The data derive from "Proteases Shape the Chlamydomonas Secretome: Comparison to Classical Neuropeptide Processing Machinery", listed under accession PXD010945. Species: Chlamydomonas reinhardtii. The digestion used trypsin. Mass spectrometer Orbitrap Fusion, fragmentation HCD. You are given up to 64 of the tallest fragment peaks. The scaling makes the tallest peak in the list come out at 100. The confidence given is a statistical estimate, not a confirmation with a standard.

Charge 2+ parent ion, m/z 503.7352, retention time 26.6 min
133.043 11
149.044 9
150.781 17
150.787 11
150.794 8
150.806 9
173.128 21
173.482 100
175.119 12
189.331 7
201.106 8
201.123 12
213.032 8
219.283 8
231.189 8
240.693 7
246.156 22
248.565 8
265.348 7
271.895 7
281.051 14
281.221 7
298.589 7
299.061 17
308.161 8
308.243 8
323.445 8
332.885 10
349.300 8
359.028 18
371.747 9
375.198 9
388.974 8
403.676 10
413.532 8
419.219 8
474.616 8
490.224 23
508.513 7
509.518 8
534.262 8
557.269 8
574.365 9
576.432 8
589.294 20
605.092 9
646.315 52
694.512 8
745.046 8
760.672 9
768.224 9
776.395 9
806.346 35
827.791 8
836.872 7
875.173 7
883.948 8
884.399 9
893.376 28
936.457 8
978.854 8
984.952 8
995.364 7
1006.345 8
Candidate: LSC(+57.02)GVDEAR (confidence 99%)
Mass error: +0.9 ppm
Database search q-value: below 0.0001
Ion assignments: 133.043 C(cam) immonium, 173.128 a2, 175.119 y1, 201.123 b2, 246.156 y2, 375.198 y3, 403.676 y7(2+), 490.224 y4, 589.294 y5, 646.315 y6, 806.346 y7, 893.376 y8